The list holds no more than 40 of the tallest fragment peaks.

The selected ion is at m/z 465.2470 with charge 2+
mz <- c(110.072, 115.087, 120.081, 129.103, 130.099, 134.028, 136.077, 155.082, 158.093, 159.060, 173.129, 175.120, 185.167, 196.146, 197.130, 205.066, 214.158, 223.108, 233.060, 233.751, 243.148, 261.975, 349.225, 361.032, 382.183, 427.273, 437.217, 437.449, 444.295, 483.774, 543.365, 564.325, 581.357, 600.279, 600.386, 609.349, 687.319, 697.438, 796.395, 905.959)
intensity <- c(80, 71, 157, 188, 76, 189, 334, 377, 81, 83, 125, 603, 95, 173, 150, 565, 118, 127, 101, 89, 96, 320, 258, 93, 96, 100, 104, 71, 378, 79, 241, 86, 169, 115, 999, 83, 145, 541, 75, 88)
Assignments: y1 +R at 175.120, y4 +GLV at 444.295, y5 +V at 543.365, y6 +G at 600.386, y7 +P at 697.438, y7++ at 349.225, b2 +C(+58.01)A at 233.060, y1-NH3 at 158.093, y4-NH3 at 427.273, a1 at 134.028, a2 at 205.066, int PG at 155.082
Match: C(+58.01)APGVGLVR
ID confidence: 99%
Runners-up: nothing close
Molecular formula: C39H68N12O12S
Calculated mass: 928.4800 Da
Intensity explained: 56%
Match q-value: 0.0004
Protein match: CCN family member 1 (CCN1, O00622)
Taxon: Homo sapiens

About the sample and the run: The biological material was derived from Homo sapiens. The sample: material: immortalized podocytes, streptavidin pulldown; treatment: BioID bait Cdc42; genotype: nucleotide-free mutant. Protease used: trypsin. Spectra were acquired on Orbitrap Fusion.